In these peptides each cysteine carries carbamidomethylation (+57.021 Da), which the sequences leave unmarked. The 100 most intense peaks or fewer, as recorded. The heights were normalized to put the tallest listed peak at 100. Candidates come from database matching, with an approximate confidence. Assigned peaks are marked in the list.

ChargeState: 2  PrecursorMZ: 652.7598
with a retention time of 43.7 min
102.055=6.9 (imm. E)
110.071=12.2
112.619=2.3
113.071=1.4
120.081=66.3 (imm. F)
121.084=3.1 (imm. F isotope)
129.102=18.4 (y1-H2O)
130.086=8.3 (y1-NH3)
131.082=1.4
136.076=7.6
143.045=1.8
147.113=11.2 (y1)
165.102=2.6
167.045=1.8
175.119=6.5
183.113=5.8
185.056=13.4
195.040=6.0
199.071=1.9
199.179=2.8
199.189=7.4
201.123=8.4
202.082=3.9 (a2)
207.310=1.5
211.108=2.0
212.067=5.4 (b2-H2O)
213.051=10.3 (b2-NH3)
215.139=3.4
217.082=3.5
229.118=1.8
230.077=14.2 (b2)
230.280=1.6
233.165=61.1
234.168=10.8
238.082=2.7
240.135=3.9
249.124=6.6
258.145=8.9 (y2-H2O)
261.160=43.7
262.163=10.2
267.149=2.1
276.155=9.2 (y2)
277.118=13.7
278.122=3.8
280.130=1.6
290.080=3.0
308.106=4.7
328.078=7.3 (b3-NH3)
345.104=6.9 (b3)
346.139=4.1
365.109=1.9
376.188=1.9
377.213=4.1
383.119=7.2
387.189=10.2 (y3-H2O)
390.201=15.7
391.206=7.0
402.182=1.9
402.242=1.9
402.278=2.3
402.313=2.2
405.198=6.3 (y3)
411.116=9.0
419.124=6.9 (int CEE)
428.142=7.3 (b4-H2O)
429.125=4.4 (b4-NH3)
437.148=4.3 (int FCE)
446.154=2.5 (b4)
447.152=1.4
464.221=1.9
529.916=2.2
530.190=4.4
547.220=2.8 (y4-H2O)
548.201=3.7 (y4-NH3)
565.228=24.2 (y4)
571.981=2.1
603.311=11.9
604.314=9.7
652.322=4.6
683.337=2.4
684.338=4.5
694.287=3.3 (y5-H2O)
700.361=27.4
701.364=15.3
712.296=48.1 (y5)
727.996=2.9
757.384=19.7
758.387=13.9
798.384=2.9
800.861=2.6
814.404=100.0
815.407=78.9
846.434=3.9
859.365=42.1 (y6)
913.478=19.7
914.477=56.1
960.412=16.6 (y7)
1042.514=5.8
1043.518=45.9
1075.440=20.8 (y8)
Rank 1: DNDTFFCEEK, probability 99%
Mods: only the fixed ones; Elemental formula: C55H77N13O22S; Theoretical neutral mass: 1303.5027 Da; Bonds covered: 8 of 9; Observed mass: 1303.505 Da; Order not fixed by the main ion series: D1-N2
Another precursor seems to contribute: LFEVGGPPETTR/2 at m/z 651.84, with 175.119 y1, 261.160 b2, 377.213 y3, 390.201 b3, 603.311 b6, 700.361 b7, 757.384 y7, 814.404 y8, 913.478 y9, 1042.514 y10

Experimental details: Sample organism: Schistosoma mansoni. The sample: material: esophageal fragment; time: adult, 45 days after mouse infection. Digestion protease: trypsin.